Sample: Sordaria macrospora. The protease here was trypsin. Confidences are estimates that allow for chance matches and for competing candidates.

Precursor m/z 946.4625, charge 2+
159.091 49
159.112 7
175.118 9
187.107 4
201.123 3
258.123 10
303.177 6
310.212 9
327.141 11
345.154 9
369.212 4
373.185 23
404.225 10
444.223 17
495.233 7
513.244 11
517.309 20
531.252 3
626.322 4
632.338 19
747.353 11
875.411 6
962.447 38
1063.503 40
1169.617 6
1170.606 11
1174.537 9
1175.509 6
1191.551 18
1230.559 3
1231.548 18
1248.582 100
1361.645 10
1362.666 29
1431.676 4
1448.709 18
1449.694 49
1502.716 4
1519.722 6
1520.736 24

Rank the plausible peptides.
  SVWASLGQTSQDDLTQR - near certain

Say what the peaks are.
{"159.091": "W immonium", "159.112": "a(2)", "175.118": "y(1)", "187.107": "b(2)", "201.123": "internal SL", "258.123": "internal WA", "303.177": "y(2)", "327.141": "internal WAS-H2O", "345.154": "internal WAS", "373.185": "b(3)", "404.225": "y(3)", "444.223": "b(4)", "513.244": "b(5)-H2O", "517.309": "y(4)", "531.252": "b(5)", "626.322": "b(6)-H2O", "632.338": "y(5)", "747.353": "y(6)", "875.411": "y(7)", "962.447": "y(8)", "1063.503": "y(9)", "1174.537": "y(10)-NH3", "1191.551": "y(10)", "1230.559": "y(11)-H2O", "1231.548": "y(11)-NH3", "1248.582": "y(11)", "1361.645": "y(12)", "1431.676": "y(13)-NH3", "1448.709": "y(13)", "1502.716": "y(14)-NH3", "1519.722": "y(14)"}